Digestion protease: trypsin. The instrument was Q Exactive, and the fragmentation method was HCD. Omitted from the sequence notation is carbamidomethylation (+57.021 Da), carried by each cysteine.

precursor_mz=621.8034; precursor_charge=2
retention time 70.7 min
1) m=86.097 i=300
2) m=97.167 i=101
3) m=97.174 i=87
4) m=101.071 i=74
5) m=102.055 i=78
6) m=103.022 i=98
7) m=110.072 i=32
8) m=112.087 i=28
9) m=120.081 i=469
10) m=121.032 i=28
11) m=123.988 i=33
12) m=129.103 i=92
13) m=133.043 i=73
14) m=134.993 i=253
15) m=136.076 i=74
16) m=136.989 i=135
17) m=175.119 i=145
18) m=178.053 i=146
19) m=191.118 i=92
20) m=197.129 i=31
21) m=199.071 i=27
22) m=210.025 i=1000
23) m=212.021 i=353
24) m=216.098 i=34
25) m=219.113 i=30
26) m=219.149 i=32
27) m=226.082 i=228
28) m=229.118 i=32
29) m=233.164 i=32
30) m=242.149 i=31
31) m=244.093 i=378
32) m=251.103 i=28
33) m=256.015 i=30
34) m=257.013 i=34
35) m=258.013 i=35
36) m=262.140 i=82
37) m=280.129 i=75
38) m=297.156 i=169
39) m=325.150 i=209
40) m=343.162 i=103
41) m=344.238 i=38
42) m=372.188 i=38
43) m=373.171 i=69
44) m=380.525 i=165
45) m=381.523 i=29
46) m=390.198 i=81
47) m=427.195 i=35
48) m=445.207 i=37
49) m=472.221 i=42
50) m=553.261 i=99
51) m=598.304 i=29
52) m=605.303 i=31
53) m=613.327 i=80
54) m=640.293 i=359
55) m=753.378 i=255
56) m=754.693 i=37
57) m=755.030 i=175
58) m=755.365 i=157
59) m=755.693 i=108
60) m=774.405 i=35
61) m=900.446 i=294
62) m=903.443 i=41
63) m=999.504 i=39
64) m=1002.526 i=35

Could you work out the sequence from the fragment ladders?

In neutral form, the 2+ precursor at m/z 621.8034 has a mass of 1241.592 Da.

y series, C-terminal residue first, counted from water plus a proton (19.018):
y2 262.140: +243.122 = possibly D + K, or R + S
y3 390.198: +128.058 = Q
y4 553.261: +163.063 = Y
y5 640.293: +87.032 = S
y6 753.378: +113.085 = L/I
y7 900.446: +147.068 = F
y8 999.504: +99.058 = V
MH+ exceeds the last y ion by 243.10, corresponding to possibly D + Q, or E + N, or G + W

b series | from N-terminus | start H+ (1.007):
b2 244.093: +243.086 = possibly D + Q, or E + N, or G + W
b3 343.162: +99.069 = V

That gives <243.086>VFLSYQ<243.122>; these steps do not settle the rest. L = Leu or Ile.

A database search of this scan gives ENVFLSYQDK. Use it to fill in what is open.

243.086 = EN (calculated 243.086)
243.122 = DK (calculated 243.122)
Total: 1241.593 Da calculated, 1241.592 Da from the precursor.

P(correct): 0.99
Fragment ions: imm(L/I) at 86.10; imm(Q) at 101.07; a1 at 102.06; imm(F) at 120.08; y1-H2O at 129.10; imm(Y) at 136.08; a2 at 216.10; b2-H2O at 226.08; b2 at 244.09; int. SY at 251.10; y2 at 262.14; b3-H2O at 325.15; b3 at 343.16; y3-H2O at 372.19; y3-NH3 at 373.17; y3 at 390.20; b4-H2O at 472.22; y4 at 553.26; y5 at 640.29; y6 at 753.38; y7 at 900.45; y8 at 999.50